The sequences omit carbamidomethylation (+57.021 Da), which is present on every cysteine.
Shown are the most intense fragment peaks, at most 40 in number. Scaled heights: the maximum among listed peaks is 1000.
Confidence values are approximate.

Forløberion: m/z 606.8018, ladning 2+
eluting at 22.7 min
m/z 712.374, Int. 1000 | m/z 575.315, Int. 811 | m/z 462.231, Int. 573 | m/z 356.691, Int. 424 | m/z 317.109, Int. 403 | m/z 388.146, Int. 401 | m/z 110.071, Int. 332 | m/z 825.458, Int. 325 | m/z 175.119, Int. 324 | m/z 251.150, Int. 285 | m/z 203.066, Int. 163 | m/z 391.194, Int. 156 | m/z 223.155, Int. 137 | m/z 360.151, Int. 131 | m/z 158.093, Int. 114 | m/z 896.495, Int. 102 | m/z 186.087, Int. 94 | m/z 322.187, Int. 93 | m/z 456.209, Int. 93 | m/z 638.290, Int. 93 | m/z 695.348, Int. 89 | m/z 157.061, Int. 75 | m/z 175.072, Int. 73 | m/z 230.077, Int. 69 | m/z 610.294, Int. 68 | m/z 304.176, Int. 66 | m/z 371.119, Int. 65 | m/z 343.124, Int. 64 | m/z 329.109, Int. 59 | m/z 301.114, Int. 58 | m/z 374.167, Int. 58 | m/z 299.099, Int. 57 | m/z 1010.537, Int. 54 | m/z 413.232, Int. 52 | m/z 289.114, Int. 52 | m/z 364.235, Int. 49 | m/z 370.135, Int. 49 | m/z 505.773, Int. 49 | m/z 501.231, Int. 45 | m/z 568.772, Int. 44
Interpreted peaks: 110.071 -> immonium H, 158.093 -> y1-NH3, 175.072 -> a2, 175.119 -> y1, 186.087 -> int(NA), 203.066 -> b2, 223.155 -> int(LH-CO), 230.077 -> int(DN), 251.150 -> int(LH), 289.114 -> a3, 299.099 -> b3-H2O, 301.114 -> int(DNA), 317.109 -> b3, 322.187 -> int(ALH), 356.691 -> y6++, 360.151 -> a4, 364.235 -> int(LHL), 370.135 -> b4-H2O, 371.119 -> b4-NH3, 374.167 -> y3-NH3, 388.146 -> b4, 391.194 -> y3, 413.232 -> y7++, 462.231 -> y4, 501.231 -> b5, 505.773 -> y9++, 575.315 -> y5, 610.294 -> a6, 638.290 -> b6, 695.348 -> y6-NH3, 712.374 -> y6, 825.458 -> y7, 896.495 -> y8, 1010.537 -> y9
Plausible peptides:
1) SDNALHLASER: 0.99
Chemical formula: C49H81N17O19
Precursor error: -0.3 ppm
Bonds covered: 8 of 10
Observed mass: 1211.589 Da
Stretches of unproven order: S1-D2, S9-E10

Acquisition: How were the ions fragmented? By HCD. No biological sample was used; the peptides were synthesised.